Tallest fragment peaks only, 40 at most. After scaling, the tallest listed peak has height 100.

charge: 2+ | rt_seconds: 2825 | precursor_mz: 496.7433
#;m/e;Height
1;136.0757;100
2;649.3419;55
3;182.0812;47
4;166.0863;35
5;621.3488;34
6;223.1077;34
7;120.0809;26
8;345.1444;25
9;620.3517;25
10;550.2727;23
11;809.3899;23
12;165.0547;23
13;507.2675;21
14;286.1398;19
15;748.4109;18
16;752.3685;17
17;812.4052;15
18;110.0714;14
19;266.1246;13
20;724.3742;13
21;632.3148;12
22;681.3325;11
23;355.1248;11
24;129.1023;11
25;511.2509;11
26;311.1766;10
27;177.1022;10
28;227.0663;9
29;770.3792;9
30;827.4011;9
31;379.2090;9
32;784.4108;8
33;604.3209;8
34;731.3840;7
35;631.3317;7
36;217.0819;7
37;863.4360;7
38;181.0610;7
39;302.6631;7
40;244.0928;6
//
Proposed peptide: EDQLRGAGF - 99%
Mods: none; Calculated mass: 991.4723 Da; Precursor error: -0.3 ppm; Species: Homo sapiens; Precursor neutral mass: 991.472 Da
Peaks accounted for:
y_1	166.0863
y_2	223.1077
Imm-F	120.0809
a_3	345.1444
y_6	620.3517
b_8-H2O	809.3899
y_5	507.2675
y_7	748.4109
b_7-H2O	752.3685
b_6-H2O	681.3325
b_3-H2O	355.1248
b_2-H2O	227.0663
b_7	770.3792
b_8	827.4011
y_7-NH3	731.3840
a_2	217.0819
y_8	863.4360

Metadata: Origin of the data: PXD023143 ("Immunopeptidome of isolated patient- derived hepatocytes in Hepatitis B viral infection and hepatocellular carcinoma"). Organism(s): Homo sapiens. Sample conditions: extract: HLA-I bound peptides (immunoprecipitation). Which protease was used? None; the peptides were measured undigested. Fragmentation was carried out by HCD, with Orbitrap Fusion Lumos as the instrument.